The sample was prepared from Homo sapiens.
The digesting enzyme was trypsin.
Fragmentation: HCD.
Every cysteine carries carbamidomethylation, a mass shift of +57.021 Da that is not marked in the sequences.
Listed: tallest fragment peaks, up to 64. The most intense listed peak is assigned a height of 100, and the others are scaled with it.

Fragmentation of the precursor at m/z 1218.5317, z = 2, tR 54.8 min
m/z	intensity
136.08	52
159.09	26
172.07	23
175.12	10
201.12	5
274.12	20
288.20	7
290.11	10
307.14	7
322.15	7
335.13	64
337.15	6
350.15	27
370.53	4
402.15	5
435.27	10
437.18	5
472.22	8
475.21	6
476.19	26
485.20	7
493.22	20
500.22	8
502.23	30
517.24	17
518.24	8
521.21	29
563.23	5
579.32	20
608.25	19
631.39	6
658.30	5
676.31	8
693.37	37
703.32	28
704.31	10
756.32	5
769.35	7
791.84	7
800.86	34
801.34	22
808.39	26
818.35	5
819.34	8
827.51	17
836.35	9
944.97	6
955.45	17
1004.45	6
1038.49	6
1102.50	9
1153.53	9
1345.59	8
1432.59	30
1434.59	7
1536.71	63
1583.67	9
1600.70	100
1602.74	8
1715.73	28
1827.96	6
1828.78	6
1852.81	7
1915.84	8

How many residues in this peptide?
Number of residues: 21.

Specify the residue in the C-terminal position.
Arginine, written R.

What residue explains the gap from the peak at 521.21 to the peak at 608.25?
Here the gap is 87.04, a match for serine (S) with its residue mass of 87.03.

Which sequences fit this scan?
GNYWSLDPASQDM[Oxidation]FDNGSFLR
Confidence in the match: almost certain, 99%

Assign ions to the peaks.
136.08 imm(Y); 159.09 imm(W); 172.07 b2; 175.12 y1; 201.12 int SL; 274.12 int WS; 288.20 y2; 307.14 a3; 322.15 int YW-CO; 335.13 b3; 350.15 int YW; 435.27 y3; 437.18 int YWS; 493.22 a4; 502.23 int WSLD; 521.21 b4; 579.32 y5; 608.25 b5; 693.37 y6; 703.32 b6-H2O; 800.86 y14^2; 808.39 y7; 818.35 b7-H2O; 836.35 b7; 955.45 y8; 1004.45 b9; 1102.50 y9; 1153.53 y10-CH4SO; 1345.59 y11; 1536.71 y14-CH4SO; 1583.67 y14-NH3; 1600.70 y14; 1715.73 y15; 1915.84 y17

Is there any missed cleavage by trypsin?
No site was missed.